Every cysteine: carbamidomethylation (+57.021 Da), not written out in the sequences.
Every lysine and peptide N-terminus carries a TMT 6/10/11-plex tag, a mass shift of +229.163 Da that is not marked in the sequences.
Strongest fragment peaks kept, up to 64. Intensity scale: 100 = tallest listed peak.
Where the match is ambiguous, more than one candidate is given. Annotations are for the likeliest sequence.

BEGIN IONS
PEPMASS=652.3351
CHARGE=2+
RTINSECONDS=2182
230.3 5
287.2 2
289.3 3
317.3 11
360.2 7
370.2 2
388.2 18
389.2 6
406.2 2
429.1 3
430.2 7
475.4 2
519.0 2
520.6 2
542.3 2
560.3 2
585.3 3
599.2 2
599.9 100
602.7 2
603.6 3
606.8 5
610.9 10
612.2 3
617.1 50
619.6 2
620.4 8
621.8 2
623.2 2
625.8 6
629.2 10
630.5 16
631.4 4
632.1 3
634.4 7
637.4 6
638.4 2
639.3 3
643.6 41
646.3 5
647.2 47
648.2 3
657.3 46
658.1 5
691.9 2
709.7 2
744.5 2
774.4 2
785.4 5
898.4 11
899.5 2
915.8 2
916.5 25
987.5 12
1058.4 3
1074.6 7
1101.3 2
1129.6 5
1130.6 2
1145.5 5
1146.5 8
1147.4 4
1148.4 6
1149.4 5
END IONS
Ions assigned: y5 at 647.2, b5 at 657.3, precursor-18(2+) at 643.6, y8 at 916.5, b2 at 388.2, y9 at 987.5, b1 at 317.3, b7 at 898.4, a5 or y5-18 at 629.2, a2 at 360.2, b9 at 1129.6, b5 iso1 at 658.1, b6 at 785.4, b8 at 1058.4, b5-18 at 639.3, y5 iso1 at 648.2, a1 at 289.3, b9 iso1 at 1130.6, b7 iso1 at 899.5, y3 at 406.2
Proposed sequence: SAPGDQLCAR - 0.99
Modifications: only the fixed ones; Matched intensity: 45%; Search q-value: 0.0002; Source protein: Ephrin type-A receptor 8 (Epha8, O09127); Location: 282-291; Protein's organism: Mus musculus; Measured neutral mass: 1302.656 Da; Residues whose order the peaks leave open: P3-D5

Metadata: Sample source (organism): Mus musculus. Protein cleavage by trypsin. Spectra were acquired by CID fragmentation. Fragment tolerance: 0.5 m/z.